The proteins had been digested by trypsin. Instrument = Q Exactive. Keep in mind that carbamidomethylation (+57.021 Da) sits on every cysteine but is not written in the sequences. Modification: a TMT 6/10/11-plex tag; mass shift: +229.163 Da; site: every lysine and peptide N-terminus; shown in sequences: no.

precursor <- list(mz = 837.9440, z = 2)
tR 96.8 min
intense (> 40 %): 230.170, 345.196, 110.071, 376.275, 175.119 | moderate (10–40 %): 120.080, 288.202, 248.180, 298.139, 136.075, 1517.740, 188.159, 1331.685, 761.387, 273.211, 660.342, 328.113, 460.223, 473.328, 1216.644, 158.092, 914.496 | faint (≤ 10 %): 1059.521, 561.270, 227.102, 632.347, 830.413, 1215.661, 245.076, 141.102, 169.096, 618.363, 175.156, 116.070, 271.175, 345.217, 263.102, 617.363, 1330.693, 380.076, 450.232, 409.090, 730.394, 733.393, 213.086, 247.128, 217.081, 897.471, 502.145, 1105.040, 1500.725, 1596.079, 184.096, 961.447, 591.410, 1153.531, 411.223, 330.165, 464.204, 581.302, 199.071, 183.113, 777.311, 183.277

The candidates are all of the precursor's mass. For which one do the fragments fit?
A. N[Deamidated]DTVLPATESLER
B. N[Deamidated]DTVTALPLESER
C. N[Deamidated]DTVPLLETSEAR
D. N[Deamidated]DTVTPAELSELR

D, namely N[Deamidated]DTVTPAELSELR.

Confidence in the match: 99%
Peak labels: [(230.170, "tag ion"), (345.196, "b1"), (175.119, "y1"), (288.202, "y2"), (298.139, "int PAE"), (761.387, "b5"), (660.342, "b4"), (460.223, "b2"), (158.092, "y1-17"), (914.496, "y8"), (561.270, "b3"), (632.347, "a4"), (1215.661, "y11"), (271.175, "y2-17"), (617.363, "y5"), (1330.693, "y12"), (733.393, "a5"), (897.471, "y8-17"), (411.223, "int PAEL"), (330.165, "int ELS")]